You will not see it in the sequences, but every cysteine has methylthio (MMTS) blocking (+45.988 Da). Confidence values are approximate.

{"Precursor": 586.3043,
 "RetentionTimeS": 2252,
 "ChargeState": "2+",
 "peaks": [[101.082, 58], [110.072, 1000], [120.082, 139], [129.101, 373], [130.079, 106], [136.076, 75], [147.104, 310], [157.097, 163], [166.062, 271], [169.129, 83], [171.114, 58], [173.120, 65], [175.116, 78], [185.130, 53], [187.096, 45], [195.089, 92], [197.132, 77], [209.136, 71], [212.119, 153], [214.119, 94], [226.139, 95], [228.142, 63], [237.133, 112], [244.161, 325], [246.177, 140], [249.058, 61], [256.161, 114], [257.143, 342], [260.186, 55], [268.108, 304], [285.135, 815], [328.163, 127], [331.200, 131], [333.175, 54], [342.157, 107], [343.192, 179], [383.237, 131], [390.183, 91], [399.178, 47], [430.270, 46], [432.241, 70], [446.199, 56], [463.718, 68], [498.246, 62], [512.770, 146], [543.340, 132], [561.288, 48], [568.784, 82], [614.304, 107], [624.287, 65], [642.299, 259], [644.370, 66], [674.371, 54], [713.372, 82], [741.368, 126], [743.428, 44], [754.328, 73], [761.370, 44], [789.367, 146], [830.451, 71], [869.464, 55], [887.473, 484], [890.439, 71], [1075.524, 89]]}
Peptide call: FHGSVGGFHVK
ID confidence: 0.99
Calculated monoisotopic mass: 1170.5934 Da | Error: +0.5 ppm | Matched intensity: 49% | Cleavages seen: 6 of 10 | Observed mass: 1170.594 Da | Residues whose order the peaks leave open: S4-G7, V10-K11
Assigned peaks:
- y3, 383.237
- y8, 830.451
- y9, 887.473
- y10(2+), 512.770
- b2, 285.135
- b3, 342.157
- b7, 642.299
- b8, 789.367
- b9(2+), 463.718
- y1-18, 129.101
- y9-18, 869.464
- b7-18, 624.287
- a7, 614.304
- a8, 761.370
- internal VG, 157.097
- internal HG, 195.089
- internal VGG, 214.119
- internal HV, 237.133
- internal GGFH, 399.178
- immonium H, 110.072
- immonium F, 120.082

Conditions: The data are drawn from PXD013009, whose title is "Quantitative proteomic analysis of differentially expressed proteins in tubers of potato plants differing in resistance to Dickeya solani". This sample is of Solanum tuberosum origin. Conditions of this sample: material: tuber tissue. Digest: trypsin. Instrument used: Q Exactive.